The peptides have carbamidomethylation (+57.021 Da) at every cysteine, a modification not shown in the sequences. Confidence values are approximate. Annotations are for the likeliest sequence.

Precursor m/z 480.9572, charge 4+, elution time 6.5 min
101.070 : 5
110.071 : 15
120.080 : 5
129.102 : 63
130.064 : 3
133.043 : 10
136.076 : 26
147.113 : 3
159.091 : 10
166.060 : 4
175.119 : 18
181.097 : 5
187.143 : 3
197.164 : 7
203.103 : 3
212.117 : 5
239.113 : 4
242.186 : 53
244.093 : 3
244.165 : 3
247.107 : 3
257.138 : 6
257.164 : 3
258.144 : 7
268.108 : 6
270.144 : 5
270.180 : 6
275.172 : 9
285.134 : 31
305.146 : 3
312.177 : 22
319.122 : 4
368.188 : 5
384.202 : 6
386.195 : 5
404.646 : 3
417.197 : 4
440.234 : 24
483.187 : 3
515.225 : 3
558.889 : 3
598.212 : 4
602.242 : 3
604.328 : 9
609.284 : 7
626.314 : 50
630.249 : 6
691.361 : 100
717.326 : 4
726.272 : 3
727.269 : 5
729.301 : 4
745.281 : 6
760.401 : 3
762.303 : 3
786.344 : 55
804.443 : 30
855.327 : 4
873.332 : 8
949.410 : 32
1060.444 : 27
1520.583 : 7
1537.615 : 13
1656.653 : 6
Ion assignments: y1 +R = 175.12 | y2 +H = 312.18 | y3 +Q = 440.23 | y4 +W = 626.31 | y5 +C = 786.34 | y6 +Y = 949.41 | y11 = 1537.62 | y12 3+ +H = 558.89 | b3 +VFH = 384.20 | y4-NH3 = 609.28 | y4-NH3 2+ = 305.15 | y7-NH3 = 1060.44 | y11-NH3 = 1520.58 | y12-H2O = 1656.65 | int HT = 239.11 | int DQ = 244.09 | int FH-CO = 257.14 | int FH = 285.13 | int FHTE = 515.23 | Imm-Q = 101.07 | Imm-H = 110.07 | Imm-F = 120.08 | Imm-C(cam) = 133.04 | Imm-Y = 136.08 | Imm-W = 159.09
Suggested sequence: VFHTEDDQYCWQHR
Estimated confidence: firm
PTMs: only the fixed ones
Elemental formula: C84H113N25O26S
Theoretical neutral mass: 1919.8009 Da
Precursor mass error: -0.6 ppm
Cleavages seen: 8 of 13
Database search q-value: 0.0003

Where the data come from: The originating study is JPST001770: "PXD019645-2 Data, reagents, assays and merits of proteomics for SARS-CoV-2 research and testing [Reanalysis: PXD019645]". Protease: trypsin. Mass spectrometer used: Orbitrap Fusion Lumos.